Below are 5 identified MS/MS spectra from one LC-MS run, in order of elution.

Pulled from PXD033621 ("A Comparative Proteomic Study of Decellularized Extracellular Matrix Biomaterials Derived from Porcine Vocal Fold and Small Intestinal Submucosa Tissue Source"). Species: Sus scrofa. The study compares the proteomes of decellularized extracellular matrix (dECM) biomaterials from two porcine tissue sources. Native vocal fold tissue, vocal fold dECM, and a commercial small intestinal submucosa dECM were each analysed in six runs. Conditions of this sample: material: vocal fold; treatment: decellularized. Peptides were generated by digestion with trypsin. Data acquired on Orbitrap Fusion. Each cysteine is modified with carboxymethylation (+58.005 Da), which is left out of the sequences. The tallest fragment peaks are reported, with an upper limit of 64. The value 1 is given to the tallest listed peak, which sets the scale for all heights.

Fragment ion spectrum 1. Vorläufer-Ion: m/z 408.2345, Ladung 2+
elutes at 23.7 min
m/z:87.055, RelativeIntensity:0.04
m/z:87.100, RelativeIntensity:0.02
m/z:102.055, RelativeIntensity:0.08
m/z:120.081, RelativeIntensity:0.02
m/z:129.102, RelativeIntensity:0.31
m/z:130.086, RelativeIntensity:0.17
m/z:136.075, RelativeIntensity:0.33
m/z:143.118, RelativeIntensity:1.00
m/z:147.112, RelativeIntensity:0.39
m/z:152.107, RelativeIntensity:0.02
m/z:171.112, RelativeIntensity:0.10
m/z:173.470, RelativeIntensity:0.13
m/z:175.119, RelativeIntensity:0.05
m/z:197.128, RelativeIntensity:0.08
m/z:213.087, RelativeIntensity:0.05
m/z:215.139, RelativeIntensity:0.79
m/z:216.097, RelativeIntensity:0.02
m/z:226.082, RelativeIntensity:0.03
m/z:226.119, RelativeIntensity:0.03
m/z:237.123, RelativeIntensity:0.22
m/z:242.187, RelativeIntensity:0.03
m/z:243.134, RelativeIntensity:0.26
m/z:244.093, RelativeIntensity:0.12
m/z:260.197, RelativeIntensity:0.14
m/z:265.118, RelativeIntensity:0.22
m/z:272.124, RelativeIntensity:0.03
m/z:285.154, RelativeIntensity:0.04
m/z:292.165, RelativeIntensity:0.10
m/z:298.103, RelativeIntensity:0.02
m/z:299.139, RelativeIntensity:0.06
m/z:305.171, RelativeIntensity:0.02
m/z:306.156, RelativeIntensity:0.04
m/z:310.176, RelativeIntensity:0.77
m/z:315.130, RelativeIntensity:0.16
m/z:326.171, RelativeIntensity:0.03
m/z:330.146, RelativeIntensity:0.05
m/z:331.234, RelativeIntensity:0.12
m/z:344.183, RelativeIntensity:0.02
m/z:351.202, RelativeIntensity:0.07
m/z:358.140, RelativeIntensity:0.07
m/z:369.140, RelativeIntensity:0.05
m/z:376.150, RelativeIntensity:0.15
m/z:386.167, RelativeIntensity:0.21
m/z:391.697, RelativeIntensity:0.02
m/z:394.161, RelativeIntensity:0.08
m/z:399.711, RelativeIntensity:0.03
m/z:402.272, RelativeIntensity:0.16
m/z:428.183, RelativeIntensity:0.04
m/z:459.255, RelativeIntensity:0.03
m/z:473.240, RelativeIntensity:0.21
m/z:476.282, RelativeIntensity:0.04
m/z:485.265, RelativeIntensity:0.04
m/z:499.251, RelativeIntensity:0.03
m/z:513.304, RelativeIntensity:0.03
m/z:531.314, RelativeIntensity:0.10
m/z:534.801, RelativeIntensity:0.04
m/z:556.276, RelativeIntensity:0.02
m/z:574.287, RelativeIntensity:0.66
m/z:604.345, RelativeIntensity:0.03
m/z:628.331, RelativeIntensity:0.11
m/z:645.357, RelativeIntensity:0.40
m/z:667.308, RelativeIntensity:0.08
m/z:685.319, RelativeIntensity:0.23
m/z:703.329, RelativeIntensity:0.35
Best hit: GLNEAALK
Reliability: high
Elemental formula: C35H62N10O12
Stretches of unproven order: G1-L2
Explained peaks: {"87.06": "immonium N", "102.06": "immonium E", "129.10": "y1-H2O", "130.09": "y1-NH3", "143.12": "a2", "147.11": "y1", "171.11": "b2", "242.19": "y2-H2O", "260.20": "y2", "272.12": "int EAA", "285.15": "b3", "315.13": "int NEA", "331.23": "y3", "386.17": "int NEAA", "402.27": "y4", "513.30": "y5-H2O", "531.31": "y5", "556.28": "b6", "628.33": "y6-NH3", "645.36": "y6"}

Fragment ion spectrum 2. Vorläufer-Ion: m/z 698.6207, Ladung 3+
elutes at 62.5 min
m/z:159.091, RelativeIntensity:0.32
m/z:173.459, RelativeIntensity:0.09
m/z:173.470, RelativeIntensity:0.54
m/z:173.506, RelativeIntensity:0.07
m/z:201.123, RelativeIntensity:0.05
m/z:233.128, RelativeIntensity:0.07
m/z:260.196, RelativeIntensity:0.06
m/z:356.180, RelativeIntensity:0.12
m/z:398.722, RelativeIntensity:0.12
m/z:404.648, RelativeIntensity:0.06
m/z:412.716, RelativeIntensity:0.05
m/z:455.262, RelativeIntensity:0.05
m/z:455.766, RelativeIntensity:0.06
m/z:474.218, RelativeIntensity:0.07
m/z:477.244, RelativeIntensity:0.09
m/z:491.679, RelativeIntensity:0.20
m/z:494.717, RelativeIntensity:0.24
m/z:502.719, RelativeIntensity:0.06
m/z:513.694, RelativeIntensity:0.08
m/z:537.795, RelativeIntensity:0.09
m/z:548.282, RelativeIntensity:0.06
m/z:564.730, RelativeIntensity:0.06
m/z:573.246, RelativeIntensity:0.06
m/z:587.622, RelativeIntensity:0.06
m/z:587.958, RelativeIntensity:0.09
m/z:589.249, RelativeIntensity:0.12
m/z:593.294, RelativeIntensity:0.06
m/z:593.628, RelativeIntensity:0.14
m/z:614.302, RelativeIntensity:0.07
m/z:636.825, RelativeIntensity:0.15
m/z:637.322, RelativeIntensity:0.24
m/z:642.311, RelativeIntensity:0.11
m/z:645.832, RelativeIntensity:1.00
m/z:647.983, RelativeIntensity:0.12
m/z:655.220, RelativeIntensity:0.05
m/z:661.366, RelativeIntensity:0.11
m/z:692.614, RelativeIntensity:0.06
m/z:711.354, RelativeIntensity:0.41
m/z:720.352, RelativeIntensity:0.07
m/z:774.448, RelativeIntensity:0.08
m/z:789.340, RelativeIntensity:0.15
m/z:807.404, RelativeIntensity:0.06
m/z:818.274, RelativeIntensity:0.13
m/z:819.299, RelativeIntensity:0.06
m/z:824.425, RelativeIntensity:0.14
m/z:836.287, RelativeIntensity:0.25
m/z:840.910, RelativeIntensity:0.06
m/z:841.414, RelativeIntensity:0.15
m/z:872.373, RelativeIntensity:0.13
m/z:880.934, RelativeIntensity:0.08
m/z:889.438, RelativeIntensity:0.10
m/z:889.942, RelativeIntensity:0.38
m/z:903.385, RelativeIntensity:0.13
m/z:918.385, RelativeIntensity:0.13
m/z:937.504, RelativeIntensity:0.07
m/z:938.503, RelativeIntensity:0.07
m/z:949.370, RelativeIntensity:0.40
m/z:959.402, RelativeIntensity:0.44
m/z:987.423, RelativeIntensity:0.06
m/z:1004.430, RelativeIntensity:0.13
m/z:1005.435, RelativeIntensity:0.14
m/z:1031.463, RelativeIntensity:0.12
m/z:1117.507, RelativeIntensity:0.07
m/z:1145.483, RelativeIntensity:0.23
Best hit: CSGHETYLWSCPHSGWK
Reliability: fairly high
Elemental formula: C92H124N24O29S2
Stretches of unproven order: C1-Y7, S14-K17
Explained peaks: {"159.09": "immonium W", "356.18": "y6(2+)", "477.24": "y4", "564.73": "y9-NH3(2+)", "573.25": "y9(2+)", "614.30": "y5", "655.22": "b6-H2O", "692.61": "parent-H2O(3+)", "711.35": "y6", "818.27": "b7-H2O", "836.29": "b7", "872.37": "y7", "949.37": "b8", "959.40": "y8", "1145.48": "y9"}

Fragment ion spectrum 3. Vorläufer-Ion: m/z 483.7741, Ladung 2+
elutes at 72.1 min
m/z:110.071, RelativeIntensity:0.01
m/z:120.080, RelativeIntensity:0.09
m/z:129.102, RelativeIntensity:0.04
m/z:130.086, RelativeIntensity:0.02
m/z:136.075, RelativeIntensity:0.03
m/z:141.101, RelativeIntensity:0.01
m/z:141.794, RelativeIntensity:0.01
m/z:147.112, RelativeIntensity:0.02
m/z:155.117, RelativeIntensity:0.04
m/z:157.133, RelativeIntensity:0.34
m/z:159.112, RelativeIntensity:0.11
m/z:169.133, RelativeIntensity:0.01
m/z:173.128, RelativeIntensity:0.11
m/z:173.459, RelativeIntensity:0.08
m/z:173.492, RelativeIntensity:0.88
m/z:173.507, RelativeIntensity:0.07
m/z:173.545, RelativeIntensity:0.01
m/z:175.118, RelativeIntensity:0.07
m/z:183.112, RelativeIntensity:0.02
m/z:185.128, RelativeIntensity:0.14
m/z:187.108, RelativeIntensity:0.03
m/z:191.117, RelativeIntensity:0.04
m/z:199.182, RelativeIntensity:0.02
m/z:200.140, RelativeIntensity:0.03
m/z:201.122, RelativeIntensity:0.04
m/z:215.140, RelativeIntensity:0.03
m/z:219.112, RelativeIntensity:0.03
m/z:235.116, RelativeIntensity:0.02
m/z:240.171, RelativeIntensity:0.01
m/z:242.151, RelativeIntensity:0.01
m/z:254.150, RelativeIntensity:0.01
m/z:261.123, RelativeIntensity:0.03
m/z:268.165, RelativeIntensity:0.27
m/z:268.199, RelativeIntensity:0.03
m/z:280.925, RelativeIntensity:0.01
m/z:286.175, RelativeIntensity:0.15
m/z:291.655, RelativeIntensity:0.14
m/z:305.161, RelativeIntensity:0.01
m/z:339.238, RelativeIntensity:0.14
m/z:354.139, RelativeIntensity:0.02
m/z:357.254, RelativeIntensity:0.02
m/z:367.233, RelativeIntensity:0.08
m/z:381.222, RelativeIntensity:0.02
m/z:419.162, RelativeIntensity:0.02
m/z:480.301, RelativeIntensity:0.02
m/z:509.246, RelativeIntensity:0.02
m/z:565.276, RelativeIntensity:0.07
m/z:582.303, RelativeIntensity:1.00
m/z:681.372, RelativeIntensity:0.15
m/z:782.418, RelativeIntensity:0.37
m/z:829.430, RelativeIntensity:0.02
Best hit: ALTVPYFR
Reliability: high
Elemental formula: C47H71N11O11
Stretches of unproven order: A1-L2, P5-F7
Explained peaks: {"120.08": "immonium F", "136.08": "immonium Y", "157.13": "a2", "173.13": "int TV-CO", "175.12": "y1", "183.11": "int TV-H2O", "185.13": "b2", "201.12": "int TV", "215.14": "int LT", "261.12": "int PY", "268.17": "b3-H2O", "286.18": "b3", "291.66": "y4(2+)", "305.16": "y2-NH3", "367.23": "b4-H2O", "565.28": "y4-NH3", "582.30": "y4", "681.37": "y5", "782.42": "y6"}

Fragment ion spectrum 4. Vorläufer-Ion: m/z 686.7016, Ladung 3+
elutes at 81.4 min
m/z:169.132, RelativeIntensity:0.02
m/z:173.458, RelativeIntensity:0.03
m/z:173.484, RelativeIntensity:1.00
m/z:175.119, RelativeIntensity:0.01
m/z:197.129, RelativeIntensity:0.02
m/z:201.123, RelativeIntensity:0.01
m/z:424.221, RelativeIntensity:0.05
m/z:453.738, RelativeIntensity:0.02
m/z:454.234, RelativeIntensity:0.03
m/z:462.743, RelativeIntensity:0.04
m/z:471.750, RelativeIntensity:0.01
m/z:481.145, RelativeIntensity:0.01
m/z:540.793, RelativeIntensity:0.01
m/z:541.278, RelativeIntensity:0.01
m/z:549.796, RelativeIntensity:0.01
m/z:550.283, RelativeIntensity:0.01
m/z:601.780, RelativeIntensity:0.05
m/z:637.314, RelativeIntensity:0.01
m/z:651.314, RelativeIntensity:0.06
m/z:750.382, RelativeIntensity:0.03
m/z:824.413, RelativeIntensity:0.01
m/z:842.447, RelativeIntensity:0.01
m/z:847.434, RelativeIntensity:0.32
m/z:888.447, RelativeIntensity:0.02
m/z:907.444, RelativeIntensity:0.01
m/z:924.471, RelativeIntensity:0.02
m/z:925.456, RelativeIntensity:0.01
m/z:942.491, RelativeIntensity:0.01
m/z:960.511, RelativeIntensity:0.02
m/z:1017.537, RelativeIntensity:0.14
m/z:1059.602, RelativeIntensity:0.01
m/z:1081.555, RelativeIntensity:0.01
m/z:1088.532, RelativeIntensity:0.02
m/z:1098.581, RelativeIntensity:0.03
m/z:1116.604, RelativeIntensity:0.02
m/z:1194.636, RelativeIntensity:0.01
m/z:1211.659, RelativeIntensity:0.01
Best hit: QLKDVEQTVGLPVTLTCR
Reliability: fairly high
Elemental formula: C88H152N24O30S
Stretches of unproven order: Q1-T8, T14-C17
Explained peaks: {"175.12": "y1", "424.22": "y7(2+)", "462.74": "b8-H2O(2+)", "471.75": "b8(2+)", "540.79": "b10-H2O(2+)", "541.28": "b10-NH3(2+)", "549.80": "b10(2+)", "651.31": "y5", "750.38": "y6", "824.41": "b7-NH3", "847.43": "y7", "924.47": "b8-H2O", "925.46": "b8-NH3", "942.49": "b8", "960.51": "y8", "1017.54": "y9", "1081.56": "b10-NH3", "1098.58": "b10", "1116.60": "y10", "1194.64": "b11-NH3", "1211.66": "b11"}

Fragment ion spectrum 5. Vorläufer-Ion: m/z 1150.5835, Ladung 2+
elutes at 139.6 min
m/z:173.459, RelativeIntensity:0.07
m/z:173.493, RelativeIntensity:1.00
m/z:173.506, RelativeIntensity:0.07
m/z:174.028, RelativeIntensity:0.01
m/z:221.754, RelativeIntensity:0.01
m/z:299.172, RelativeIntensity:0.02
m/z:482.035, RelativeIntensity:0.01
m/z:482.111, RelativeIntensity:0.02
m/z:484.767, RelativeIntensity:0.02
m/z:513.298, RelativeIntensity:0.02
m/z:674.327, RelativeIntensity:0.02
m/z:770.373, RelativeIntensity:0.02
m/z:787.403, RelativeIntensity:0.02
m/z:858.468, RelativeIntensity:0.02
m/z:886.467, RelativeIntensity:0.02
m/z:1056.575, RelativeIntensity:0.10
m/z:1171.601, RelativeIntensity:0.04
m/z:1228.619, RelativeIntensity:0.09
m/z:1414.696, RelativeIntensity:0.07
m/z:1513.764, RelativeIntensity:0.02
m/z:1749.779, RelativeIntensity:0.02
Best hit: ALNLTCIVWGDPTPEVSWLK
Reliability: fairly high
Elemental formula: C106H162N24O31S
Stretches of unproven order: A1-N3, L4-T5, P12-T13, P14-K20
Explained peaks: {"299.17": "b3", "513.30": "b5", "674.33": "b6", "770.37": "b7-NH3", "787.40": "b7", "858.47": "y7", "886.47": "b8", "1056.58": "y9", "1171.60": "y10", "1228.62": "y11", "1414.70": "y12", "1513.76": "y13"}